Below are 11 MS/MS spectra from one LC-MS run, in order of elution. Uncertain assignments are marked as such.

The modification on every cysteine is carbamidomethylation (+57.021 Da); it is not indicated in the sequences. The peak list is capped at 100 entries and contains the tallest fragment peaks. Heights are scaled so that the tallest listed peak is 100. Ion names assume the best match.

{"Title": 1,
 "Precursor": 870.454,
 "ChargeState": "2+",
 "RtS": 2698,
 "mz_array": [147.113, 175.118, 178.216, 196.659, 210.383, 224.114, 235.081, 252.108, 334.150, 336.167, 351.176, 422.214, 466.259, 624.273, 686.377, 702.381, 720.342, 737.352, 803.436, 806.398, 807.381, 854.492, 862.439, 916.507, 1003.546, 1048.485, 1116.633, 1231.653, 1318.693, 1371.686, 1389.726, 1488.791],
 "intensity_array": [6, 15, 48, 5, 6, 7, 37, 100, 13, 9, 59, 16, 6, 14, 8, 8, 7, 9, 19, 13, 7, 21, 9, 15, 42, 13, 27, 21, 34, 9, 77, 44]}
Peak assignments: 175.118 = y1, 702.381 = y7, 803.436 = y8, 916.507 = y9, 1003.546 = y10, 1116.633 = y11, 1231.653 = y12, 1318.693 = y13, 1389.726 = y14, 1488.791 = y15, 252.108 = b2, 351.176 = b3, 422.214 = b4, 624.273 = b6, 737.352 = b7, 235.081 = b2-NH3, 334.150 = b3-NH3, 224.114 = a2
Putative peptide: NHVASDISLTGGSVVQR, probability 99%
Species: Homo sapiens
Neutral mass: 1738.893 Da

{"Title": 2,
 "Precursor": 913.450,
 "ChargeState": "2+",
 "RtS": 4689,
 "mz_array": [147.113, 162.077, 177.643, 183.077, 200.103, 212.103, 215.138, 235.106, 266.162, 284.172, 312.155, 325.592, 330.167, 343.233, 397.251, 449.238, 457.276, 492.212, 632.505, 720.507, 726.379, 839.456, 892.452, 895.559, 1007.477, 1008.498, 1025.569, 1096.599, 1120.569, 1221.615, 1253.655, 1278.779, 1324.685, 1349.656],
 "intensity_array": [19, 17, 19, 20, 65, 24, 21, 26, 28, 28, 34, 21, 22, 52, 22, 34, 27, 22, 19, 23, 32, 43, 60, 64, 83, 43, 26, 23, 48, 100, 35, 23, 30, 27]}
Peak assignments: 147.113 = y1, 343.233 = y3, 457.276 = y4, 892.452 = y8, 1007.477 = y9, 1120.569 = y10, 1221.615 = y11, 1349.656 = y12, 215.138 = b2, 330.167 = b3, 312.155 = b3-H2O, 212.103 = int NP, 492.212 = int TDFQ
Putative peptide: LTDFQTLDGSQYNPVK, probability 99%
Species: Homo sapiens
Neutral mass: 1824.885 Da

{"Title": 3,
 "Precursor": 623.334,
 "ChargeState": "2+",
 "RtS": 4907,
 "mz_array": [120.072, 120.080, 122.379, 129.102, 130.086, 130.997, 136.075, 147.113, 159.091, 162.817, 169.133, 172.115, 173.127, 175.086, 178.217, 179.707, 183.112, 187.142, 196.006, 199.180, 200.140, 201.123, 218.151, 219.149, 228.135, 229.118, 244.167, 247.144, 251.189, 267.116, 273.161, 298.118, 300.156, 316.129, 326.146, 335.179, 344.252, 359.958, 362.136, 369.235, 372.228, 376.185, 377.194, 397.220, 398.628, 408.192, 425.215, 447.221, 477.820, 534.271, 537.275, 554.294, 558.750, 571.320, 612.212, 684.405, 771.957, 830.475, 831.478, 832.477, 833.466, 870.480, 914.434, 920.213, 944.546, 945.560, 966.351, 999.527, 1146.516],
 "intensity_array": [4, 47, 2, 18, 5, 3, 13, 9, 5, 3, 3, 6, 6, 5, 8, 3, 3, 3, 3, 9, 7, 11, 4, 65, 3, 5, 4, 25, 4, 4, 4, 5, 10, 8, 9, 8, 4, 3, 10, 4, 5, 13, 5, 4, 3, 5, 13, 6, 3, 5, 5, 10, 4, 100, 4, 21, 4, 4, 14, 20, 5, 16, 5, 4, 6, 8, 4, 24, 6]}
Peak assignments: 147.113 = y1, 571.320 = y5, 684.405 = y6, 870.480 = y7, 999.527 = y8, 247.144 = b2, 376.185 = b3, 129.102 = y1-H2O, 130.086 = y1-NH3, 554.294 = y5-NH3, 219.149 = a2, 201.123 = int VE-CO, 229.118 = int VE, 298.118 = int EW-H2O, 316.129 = int EW, 326.146 = int PNN, 397.220 = int WIP, 425.215 = int PNNV, 120.080 = Imm-F, 159.091 = Imm-W
Putative peptide: FVEWIPNNVK, probability 99%
Neutral mass: 1244.653 Da

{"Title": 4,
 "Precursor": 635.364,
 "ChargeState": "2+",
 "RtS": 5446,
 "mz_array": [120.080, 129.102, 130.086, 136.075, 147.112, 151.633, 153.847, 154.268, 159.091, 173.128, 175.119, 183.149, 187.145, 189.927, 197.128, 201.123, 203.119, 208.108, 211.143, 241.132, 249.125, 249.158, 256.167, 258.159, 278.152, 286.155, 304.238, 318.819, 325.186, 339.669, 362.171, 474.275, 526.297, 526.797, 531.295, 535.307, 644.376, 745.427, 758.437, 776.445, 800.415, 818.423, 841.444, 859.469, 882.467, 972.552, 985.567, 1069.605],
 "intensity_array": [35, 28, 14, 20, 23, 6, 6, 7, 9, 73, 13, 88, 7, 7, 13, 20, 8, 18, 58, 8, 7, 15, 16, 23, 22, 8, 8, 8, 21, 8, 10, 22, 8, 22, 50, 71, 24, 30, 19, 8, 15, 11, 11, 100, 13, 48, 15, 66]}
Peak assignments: 147.112 = y1, 278.152 = y2, 474.275 = y4, 531.295 = y5, 644.376 = y6, 745.427 = y7, 859.469 = y8, 972.552 = y9, 1069.605 = y10, 535.307 = y10^2, 201.123 = b2, 129.102 = y1-H2O, 130.086 = y1-NH3, 526.297 = y10-H2O^2, 526.797 = y10-NH3^2, 173.128 = a2, 183.149 = int LP-CO, 197.128 = int PV, 211.143 = int LP, 325.186 = int PLN
Putative peptide: SLPLNTLGPVMK, probability 99%
Species: Homo sapiens
Neutral mass: 1268.713 Da

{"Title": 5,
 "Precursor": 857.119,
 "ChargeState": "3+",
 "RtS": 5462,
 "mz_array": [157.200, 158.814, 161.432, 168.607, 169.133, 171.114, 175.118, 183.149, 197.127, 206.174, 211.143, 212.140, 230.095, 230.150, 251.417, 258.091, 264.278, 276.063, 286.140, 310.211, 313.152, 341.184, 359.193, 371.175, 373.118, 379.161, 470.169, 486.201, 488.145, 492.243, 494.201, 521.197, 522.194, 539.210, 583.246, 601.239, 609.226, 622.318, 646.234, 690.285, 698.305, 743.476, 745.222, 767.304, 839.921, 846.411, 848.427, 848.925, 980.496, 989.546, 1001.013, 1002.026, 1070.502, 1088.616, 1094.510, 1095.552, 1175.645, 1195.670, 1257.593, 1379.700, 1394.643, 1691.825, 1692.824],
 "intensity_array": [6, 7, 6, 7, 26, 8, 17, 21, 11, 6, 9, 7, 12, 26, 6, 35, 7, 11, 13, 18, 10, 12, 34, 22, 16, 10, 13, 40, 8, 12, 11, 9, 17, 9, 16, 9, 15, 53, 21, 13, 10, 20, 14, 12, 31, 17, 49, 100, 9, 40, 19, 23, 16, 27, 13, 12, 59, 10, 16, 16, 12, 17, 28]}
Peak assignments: 622.318 = y5, 980.496 = y9, 1257.593 = y11, 1394.643 = y12, 1691.825 = y15, 846.411 = y15^2, 1001.013 = y18^2, 230.150 = b2, 359.193 = b3, 212.140 = b2-H2O, 341.184 = b3-H2O, 1692.824 = y15 M+1
Putative peptide: TKEPIPVLPTVHYNMGGIPTNYK, probability 90%
Species: Homo sapiens
Neutral mass: 2568.335 Da

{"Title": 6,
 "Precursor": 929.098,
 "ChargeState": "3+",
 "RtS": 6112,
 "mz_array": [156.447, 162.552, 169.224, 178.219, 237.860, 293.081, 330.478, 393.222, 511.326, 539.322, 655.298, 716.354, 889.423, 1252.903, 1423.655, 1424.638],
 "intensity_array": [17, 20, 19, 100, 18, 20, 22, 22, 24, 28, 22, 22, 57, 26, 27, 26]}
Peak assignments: 393.222 = y3, 889.423 = y7, 655.298 = y10^2, 1423.655 = y12
Putative peptide: STAEELQVANYGVGGQYEPHFDFAR, probability 60% or something unlisted, probability 40%
Neutral mass: 2784.272 Da

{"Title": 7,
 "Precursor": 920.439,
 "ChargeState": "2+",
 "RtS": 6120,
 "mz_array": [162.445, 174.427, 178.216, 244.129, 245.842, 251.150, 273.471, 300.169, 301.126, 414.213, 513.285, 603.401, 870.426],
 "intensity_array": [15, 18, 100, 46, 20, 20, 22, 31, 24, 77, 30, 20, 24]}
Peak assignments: 244.129 = y2, 300.169 = b2, 414.213 = b3, 513.285 = b4
Putative peptide: IWNVIYEENCFKPQ, probability 90%
Species: Homo sapiens
Neutral mass: 1838.863 Da

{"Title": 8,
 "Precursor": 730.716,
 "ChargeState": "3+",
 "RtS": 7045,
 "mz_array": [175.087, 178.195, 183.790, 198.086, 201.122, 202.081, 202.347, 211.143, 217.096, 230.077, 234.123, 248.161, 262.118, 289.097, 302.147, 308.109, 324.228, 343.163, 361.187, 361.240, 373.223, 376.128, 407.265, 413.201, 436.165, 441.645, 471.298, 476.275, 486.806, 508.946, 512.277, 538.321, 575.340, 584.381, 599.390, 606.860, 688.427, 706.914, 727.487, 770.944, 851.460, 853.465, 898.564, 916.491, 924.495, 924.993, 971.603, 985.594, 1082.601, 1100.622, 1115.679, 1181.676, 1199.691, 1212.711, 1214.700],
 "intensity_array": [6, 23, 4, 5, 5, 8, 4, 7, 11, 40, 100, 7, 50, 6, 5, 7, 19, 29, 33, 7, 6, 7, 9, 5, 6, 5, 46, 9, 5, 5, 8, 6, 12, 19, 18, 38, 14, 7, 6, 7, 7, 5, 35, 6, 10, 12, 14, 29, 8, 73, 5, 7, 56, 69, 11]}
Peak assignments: 599.390 = y5, 727.487 = y6, 971.603 = y8, 1115.679 = y10, 1212.711 = y11, 606.860 = y11^2, 706.914 = y13^2, 770.944 = y14^2, 924.495 = y16^2, 230.077 = b2, 343.163 = b3, 202.081 = a2, 373.223 = int PFK, 376.128 = int CQS, 436.165 = int FCQ, 924.993 = y16^2 M+1
Putative peptide: NDIFCQSLPGSPFKPLTLR, probability 99%
Species: Homo sapiens
Neutral mass: 2189.126 Da

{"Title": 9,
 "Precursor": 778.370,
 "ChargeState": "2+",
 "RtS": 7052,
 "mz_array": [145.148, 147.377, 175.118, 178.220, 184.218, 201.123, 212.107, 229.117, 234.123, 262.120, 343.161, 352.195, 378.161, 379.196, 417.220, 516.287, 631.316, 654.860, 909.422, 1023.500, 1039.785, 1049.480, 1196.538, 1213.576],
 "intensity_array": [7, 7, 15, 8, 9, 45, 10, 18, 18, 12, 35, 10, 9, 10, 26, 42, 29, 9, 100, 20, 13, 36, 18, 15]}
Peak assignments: 175.118 = y1, 417.220 = y4, 516.287 = y5, 631.316 = y6, 909.422 = y8, 229.117 = b2, 1196.538 = b10, 201.123 = a2
Putative peptide: DLN(+0.98)FRMFDVGGQR, probability 80% or DLNFRMFDVGGQR isolated at M+1, probability 10%
The 1 Da shift has two readings: isotope or deamidation.
Neutral mass: 1554.725 Da

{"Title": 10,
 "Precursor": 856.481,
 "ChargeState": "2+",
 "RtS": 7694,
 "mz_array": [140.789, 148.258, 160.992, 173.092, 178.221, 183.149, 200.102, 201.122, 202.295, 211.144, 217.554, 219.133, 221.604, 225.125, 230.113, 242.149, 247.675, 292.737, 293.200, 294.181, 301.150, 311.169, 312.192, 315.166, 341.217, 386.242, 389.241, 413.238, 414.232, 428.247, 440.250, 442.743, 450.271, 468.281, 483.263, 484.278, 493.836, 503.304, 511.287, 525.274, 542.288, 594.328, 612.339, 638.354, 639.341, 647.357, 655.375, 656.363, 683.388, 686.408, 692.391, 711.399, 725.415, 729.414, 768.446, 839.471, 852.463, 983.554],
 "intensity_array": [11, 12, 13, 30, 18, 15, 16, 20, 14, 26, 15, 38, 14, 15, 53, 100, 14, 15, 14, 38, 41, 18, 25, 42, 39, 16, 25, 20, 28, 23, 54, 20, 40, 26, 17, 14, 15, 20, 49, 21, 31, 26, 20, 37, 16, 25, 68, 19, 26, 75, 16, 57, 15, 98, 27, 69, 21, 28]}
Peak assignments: 219.133 = y2, 729.414 = y7, 242.149 = b2, 341.217 = b3, 655.375 = b6, 983.554 = b9, 201.122 = y2-H2O, 711.399 = y7-H2O, 225.125 = b2-NH3, 638.354 = b6-NH3, 294.181 = int PLT-H2O, 301.150 = int TQA, 312.192 = int PLT, 315.166 = int VTN, 414.232 = int VTNV, 428.247 = int TNVL, 440.250 = int QPLT, 511.287 = int PLTQA
Putative peptide: LQVTNVLSQPLTQATV, probability 85% or something unlisted, probability 15%
Species: Homo sapiens
Neutral mass: 1710.947 Da

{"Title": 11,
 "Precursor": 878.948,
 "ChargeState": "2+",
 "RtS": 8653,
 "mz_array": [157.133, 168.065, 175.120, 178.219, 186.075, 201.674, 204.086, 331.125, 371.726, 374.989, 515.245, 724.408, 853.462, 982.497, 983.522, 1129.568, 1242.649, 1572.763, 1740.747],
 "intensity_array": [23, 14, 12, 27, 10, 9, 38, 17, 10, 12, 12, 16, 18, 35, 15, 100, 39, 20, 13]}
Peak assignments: 175.120 = y1, 724.408 = y6, 853.462 = y7, 982.497 = y8, 1129.568 = y9, 1242.649 = y10, 1572.763 = y13, 515.245 = b5, 157.133 = a2, 331.125 = int SNE
Putative peptide: AISNELFEEAFAIFR, probability 99%
Species: Homo sapiens
Neutral mass: 1755.881 Da

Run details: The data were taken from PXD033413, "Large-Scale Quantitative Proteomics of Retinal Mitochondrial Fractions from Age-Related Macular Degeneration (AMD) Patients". The sample derives from Homo sapiens. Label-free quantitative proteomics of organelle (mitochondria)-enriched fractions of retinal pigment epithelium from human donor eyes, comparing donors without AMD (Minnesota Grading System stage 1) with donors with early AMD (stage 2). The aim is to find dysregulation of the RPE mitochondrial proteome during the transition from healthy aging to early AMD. Conditions of this sample: material: retinal pigment epithelium, organelle-enriched fraction; clinical group: early AMD (Minnesota Grading System stage 2). For digestion, trypsin was used. Tandem mass spectra were obtained on Orbitrap Fusion Lumos.